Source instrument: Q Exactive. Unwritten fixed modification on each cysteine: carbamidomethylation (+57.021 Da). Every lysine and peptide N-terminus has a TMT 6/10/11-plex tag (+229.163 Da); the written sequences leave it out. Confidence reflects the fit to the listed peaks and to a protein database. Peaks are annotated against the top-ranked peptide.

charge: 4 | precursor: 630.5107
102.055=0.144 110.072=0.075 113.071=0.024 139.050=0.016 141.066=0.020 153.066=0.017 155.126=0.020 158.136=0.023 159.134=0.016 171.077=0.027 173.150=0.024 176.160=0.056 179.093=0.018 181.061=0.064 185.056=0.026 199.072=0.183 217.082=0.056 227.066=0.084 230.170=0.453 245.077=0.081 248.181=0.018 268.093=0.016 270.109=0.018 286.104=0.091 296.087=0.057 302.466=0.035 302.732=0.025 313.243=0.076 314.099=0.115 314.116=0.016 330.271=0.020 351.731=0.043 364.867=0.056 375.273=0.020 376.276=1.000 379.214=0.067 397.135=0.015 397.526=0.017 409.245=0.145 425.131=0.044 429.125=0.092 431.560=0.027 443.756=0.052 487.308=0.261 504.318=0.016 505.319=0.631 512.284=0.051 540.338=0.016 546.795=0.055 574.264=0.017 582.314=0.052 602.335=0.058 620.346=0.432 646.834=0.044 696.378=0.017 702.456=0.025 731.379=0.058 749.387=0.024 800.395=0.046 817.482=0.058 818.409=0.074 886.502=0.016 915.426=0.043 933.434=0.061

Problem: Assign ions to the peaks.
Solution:
* 376.276 = y1+
* 505.319 = y2+
* 230.170 = whole tag
* 620.346 = y3+
* 487.308 = y2-H2O+
* 409.245 = b3++
* 102.055 = imm(E)
* 227.066 = internal ED-H2O
* 245.077 = internal ED
* 110.072 = imm(H)
* 818.409 = y5-H3PO4+
* 933.434 = y6-H3PO4+
* 602.335 = y3-H2O+
* 817.482 = b3+
* 731.379 = y4-H2O+
* 217.082 = internal ED-CO
* 443.756 = b4-H3PO4++
* 512.284 = b5-H3PO4++
* 351.731 = b2++
* 702.456 = b2+
* 749.387 = y4+
* 886.502 = b4-H3PO4+

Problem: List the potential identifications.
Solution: KDDS(+79.97)HS(+79.97)AEDS(+79.97)EDEK
P(correct): 99%
Other candidates: n/a

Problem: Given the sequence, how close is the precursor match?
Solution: The calculated m/z comes out at 630.5113, for an error of -0.9 ppm.

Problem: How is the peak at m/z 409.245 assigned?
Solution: Assignment for m/z 409.245: b3++, i.e. the first 3 residues (KDD), charge 2+.

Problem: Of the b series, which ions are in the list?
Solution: b2 and b3.